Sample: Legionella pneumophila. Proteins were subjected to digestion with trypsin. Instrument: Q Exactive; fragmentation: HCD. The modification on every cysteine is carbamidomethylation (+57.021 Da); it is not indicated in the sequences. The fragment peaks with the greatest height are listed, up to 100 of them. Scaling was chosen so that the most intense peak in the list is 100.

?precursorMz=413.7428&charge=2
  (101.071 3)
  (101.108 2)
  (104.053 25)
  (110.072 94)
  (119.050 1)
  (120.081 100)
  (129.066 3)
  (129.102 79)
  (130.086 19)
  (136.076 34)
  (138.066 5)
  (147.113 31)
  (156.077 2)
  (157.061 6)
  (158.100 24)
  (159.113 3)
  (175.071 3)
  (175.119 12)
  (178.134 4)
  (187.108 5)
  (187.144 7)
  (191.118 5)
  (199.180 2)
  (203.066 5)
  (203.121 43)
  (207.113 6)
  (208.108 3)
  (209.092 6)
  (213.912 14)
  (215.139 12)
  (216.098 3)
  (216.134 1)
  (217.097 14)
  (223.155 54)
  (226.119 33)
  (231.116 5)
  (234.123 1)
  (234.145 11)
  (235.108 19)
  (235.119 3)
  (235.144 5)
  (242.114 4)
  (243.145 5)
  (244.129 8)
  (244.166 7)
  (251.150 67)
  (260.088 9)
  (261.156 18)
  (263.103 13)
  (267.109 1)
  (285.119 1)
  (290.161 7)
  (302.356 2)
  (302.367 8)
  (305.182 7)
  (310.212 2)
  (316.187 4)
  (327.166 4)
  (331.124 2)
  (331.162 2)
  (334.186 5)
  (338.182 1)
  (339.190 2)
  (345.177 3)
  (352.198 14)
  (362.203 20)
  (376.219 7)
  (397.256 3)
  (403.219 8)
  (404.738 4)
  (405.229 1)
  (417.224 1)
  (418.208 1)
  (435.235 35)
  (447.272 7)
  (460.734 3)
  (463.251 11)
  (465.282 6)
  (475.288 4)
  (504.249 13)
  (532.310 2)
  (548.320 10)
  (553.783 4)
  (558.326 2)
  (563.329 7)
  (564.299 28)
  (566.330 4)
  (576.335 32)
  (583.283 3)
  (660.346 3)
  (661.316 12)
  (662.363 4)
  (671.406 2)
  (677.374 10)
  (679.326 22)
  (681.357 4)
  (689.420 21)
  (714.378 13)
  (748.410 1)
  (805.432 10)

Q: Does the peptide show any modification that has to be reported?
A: No modifications to list.

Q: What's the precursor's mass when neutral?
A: Evaluating 2 × (m/z − 1.00728) gives 825.471 Da.

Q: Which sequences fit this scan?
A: HLTITNK
Reliability: confident, 99%

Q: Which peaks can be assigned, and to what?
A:
101.108: immonium K
110.072: immonium H
129.102: y1-H2O
130.086: y1-NH3
147.113: y1
223.155: a2
243.145: y2-H2O
244.129: y2-NH3
251.150: b2
261.156: y2
316.187: int(TIT)
334.186: b3-H2O
345.177: y3-NH3
352.198: b3
362.203: y3
404.738: precursor-H2O++
405.229: precursor-NH3++
447.272: b4-H2O
465.282: b4
475.288: y4
548.320: b5-H2O
558.326: y5-H2O
566.330: b5
576.335: y5
662.363: b6-H2O
671.406: y6-H2O
689.420: y6

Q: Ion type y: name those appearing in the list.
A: y1, y2, y3, y4, y5 and y6.

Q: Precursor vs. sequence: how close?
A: Calculated m/z 413.7427 implies an error of +0.2 ppm.

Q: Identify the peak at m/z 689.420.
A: At m/z 689.420: y6, corresponding to the last 6 residues (LTITNK), charge 1+.

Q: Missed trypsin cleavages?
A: No missed cleavages.